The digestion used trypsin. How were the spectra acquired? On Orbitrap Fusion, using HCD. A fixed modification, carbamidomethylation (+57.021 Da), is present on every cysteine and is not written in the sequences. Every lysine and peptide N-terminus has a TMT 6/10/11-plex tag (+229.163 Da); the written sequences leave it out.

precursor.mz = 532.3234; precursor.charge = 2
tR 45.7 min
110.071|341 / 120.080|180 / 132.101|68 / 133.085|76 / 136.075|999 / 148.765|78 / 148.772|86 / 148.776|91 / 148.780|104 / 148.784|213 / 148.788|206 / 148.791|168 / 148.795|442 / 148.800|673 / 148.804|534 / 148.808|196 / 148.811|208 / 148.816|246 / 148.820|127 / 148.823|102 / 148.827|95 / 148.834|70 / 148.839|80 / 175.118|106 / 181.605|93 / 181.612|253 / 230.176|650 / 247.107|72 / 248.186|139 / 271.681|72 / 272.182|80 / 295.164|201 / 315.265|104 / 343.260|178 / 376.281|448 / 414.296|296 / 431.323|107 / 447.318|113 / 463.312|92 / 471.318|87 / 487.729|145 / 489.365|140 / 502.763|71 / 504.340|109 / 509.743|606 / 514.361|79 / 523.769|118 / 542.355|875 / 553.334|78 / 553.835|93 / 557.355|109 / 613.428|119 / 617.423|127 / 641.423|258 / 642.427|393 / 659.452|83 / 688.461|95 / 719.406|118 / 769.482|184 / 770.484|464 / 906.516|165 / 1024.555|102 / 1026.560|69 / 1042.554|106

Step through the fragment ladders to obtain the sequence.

The precursor at m/z 532.3234, charge 2+, has a neutral mass of 1062.632 Da.

b ions read from the N-terminal end; the starting point is a proton (1.007):
b1 343.260: +342.253 = L/I with the terminal +229.16
b2 414.296: +71.036 = A
b3 542.355: +128.059 = Q
b4 641.423: +99.068 = V
b5 769.482: +128.059 = Q
MH+ less water exceeds the last b ion by 276.15, corresponding to a mass that would fit L/I + Y

These singly charged ions give only part of the sequence: LAQVQ[276.15]. I and L are not distinguished.

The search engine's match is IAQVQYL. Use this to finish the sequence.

276.15 = YL (calculated 276.147)
The whole peptide comes to 1062.628 Da, against 1062.632 measured.

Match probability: 98%
Labelled peaks: 136.075 (immonium Y); 542.355 (b3+); 414.296 (b2+); 641.423 (b4+); 295.164 (y2+); 769.482 (b5+); 343.260 (b1+); 613.428 (a4+); 315.265 (a1+); 514.361 (a3+); 132.101 (y1+)